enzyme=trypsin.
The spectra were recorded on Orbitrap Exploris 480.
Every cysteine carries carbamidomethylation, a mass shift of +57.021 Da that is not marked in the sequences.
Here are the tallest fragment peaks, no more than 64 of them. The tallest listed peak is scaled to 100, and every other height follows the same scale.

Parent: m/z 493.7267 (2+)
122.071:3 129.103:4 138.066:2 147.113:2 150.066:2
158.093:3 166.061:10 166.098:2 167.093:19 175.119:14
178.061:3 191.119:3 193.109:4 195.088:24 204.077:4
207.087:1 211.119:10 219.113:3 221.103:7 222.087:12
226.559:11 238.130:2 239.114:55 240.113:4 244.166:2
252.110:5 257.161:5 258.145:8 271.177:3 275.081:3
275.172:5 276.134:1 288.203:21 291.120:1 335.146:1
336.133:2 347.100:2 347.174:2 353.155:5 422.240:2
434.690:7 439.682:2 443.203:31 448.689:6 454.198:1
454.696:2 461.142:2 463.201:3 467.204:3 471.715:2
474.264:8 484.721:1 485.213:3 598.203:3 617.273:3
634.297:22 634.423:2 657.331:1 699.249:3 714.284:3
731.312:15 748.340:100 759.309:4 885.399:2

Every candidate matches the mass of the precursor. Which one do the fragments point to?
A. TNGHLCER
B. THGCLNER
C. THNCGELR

C, which is THNCGELR. b and y ions matched to peaks: 3 for A, 5 for B and 10 for C.

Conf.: 99%
Peak annotations:
y1	175.12
y2	288.20
y4	474.26
y5	634.30
y6	748.34
y7	885.40
y7^2	443.20
b2	239.11
b3	353.16
b6	699.25
y1-NH3	158.09
y2-NH3	271.18
y5-NH3	617.27
y6-NH3	731.31
y7-NH3^2	434.69
b2-H2O	221.10
b3-H2O	335.15
b3-NH3	336.13
a2	211.12
precursor-H2O^2	484.72
precursor-NH3^2	485.21
int. HN	252.11
int. NC	275.08
int. CGE	347.10
int. NCGE	461.14